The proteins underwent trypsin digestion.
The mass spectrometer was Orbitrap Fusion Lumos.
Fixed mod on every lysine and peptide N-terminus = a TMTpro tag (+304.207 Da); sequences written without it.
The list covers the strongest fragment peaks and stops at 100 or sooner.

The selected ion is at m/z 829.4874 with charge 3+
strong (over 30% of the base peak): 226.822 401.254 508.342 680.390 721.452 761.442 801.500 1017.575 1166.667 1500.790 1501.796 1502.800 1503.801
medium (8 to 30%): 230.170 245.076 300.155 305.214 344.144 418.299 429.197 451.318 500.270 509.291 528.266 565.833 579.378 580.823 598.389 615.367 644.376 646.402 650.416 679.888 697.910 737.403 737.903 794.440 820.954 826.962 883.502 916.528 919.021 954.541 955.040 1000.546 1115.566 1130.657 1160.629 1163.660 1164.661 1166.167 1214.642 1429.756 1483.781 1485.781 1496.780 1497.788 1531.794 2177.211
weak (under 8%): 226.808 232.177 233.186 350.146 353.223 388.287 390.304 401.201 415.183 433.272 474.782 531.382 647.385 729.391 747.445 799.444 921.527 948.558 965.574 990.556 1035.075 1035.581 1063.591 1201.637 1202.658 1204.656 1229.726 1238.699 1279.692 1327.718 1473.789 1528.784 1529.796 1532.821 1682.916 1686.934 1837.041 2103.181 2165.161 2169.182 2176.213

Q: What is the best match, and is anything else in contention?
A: ILDKEGEQMLAAAGK
ID confidence: confident

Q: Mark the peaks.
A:
305.214  whole tag
390.304  a1
418.299  b1
451.318  y1
474.782  y7-NH3++
508.342  y2
531.382  b2
579.378  y3
646.402  b3
650.416  y4
721.452  y5
761.442  b8++
826.962  b9++
883.502  b10++
919.021  b11++
948.558  y7-NH3
954.541  b12++
955.040  b12++ M+1
965.574  y7
1035.075  y14++
1035.581  y14++ M+1
1204.656  y9-H2O
1279.692  y10
1837.041  b11
Probable second peptide in the scan: QFVDTYGVIPDHNVFK, charge 3, m/z 829.79; its peaks: y2 598.389, b4 794.440, y6 1063.591, b7 1115.566, y7 1160.629, b8 1214.642, b9 1327.718